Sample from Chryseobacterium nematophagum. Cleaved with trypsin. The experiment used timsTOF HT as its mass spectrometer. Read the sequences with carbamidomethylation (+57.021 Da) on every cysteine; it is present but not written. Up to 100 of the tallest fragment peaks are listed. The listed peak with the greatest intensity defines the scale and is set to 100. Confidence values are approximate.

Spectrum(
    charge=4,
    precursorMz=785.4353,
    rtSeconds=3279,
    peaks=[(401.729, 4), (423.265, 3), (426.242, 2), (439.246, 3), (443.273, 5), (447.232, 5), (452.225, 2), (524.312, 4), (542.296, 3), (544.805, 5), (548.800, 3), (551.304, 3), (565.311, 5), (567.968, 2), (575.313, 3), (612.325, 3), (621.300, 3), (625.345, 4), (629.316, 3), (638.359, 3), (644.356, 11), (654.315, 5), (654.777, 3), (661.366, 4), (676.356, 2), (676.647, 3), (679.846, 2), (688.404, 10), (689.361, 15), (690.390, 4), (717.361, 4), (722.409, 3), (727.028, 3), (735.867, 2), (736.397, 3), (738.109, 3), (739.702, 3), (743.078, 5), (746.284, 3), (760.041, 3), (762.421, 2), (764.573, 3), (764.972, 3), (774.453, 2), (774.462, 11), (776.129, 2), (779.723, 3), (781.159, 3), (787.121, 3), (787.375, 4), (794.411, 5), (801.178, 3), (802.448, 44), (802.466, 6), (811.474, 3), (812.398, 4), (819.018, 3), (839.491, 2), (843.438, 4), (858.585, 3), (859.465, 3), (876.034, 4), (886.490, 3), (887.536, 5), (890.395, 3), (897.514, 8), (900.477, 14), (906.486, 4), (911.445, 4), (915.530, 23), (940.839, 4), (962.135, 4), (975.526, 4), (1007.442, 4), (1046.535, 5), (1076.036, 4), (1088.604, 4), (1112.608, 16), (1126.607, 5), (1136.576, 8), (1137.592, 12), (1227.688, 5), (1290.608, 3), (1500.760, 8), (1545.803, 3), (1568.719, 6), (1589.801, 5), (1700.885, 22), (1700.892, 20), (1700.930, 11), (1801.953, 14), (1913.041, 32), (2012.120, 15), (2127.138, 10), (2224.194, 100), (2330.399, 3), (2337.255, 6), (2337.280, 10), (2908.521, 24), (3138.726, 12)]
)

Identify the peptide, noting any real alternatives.
INKGEFIIPDVLVLSNHLPKEETEYLK
ID confidence: high, 98%
Other contenders: none found

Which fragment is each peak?
2224.19 (y19), 802.45 (b7), 1913.04 (y16), 915.53 (b8), 1700.89 (y14), 1112.61 (y19^2), 689.36 (b6), 2012.12 (y17), 900.48 (y15^2), 3138.73 (parent), 2127.14 (y18), 2337.28 (y20), 897.51 (b8-H2O), 1136.58 (y9), 1500.76 (y12), 794.41 (y13^2), 887.54 (a8), 524.31 (internal-PDVLV), 401.73 (b7^2), 911.45 (y7), 661.37 (a6), 625.35 (y10^2), 542.30 (b5), 638.36 (y16^3), 423.27 (y3), 811.47 (b15-NH3^2), 774.45 (a7), 452.23 (internal-LSNH)

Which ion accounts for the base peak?
The annotation at m/z 2224.194 is y19, which stands for the last 19 residues (PDVLVLSNHLPKEETEYLK), charge 1+.

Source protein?
beta-N-acetylhexosaminidase (D1631_12920, A0A3M7TGW7), residues 35 to 61 (shared; other genes: 1).

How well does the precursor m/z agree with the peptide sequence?
That is an error of +3.5 ppm, since the calculated m/z is 785.4326.